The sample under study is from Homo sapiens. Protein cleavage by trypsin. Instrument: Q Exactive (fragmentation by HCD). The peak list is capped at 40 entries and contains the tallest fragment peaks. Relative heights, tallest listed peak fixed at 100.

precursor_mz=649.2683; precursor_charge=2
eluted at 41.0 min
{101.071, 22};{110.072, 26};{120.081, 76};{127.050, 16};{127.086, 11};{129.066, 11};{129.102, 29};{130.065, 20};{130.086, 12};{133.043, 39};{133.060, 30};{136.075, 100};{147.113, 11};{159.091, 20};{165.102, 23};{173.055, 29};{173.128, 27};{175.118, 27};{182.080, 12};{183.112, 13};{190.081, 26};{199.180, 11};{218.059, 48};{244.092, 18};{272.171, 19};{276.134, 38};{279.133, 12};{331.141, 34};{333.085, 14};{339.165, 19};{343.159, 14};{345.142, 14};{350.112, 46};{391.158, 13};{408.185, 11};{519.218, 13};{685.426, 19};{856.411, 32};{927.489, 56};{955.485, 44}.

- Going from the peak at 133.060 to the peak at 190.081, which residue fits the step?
  They sit 57.021 apart, and that matches glycine (G) (residue mass 57.021).

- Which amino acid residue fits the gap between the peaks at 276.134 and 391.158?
  The gap is 115.024, which matches aspartate (D), residue mass 115.027.

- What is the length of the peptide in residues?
  Its length is 11 residues.

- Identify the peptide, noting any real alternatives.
  FQDQVC(+57.02)GLC(+57.02)GN
Confidence: 99%

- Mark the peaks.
  * 101.07 = immonium Q
* 120.08 = immonium F
* 133.04 = immonium C(cam)
* 133.06 = y1
* 173.06 = y2-NH3
* 190.08 = y2
* 276.13 = b2
* 331.14 = internal C(+57.02)GL
* 333.09 = y3-NH3
* 343.16 = internal DQV
* 350.11 = y3
* 391.16 = b3
* 519.22 = b4

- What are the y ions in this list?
  y1, y2 and y3.